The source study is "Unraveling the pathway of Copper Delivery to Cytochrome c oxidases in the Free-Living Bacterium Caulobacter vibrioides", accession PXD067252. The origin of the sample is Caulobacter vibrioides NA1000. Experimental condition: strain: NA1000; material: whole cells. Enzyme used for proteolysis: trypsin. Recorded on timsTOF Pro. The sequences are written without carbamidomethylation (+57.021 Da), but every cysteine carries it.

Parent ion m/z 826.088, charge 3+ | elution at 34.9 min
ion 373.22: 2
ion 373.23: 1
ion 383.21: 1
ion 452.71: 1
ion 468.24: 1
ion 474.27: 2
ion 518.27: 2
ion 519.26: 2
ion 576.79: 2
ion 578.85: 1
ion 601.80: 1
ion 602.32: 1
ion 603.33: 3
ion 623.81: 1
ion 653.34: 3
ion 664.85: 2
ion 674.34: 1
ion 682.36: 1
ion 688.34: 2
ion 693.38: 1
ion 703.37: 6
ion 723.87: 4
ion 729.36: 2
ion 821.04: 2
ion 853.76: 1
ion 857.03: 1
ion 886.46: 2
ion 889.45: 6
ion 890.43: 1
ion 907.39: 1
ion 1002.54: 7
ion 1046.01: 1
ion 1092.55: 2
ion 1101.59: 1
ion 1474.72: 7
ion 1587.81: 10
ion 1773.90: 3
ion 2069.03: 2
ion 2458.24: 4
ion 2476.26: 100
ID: HGTGKGPDAITGGPEVIWTQTPTR, very likely, 90%
Modifications: none
Elemental formula: C108H170N32O35
Monoisotopic mass: 2475.2506 Da
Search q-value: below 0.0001
Organism: Caulobacter vibrioides
Precursor neutral mass: 2475.242 Da
Order not shown by the fragments: H1-T11, G13-P14, P22-R24
Ions assigned: 373.22 y3, 474.27 y4, 518.27 b11²⁺, 602.32 y5, 623.81 b14²⁺, 688.34 b15²⁺, 703.37 y6, 729.36 b16-NH3²⁺, 889.45 y7, 1002.54 y8, 1092.55 b12, 1101.59 y9, 1474.72 b16, 1587.81 b17, 1773.90 b18, 2476.26 prec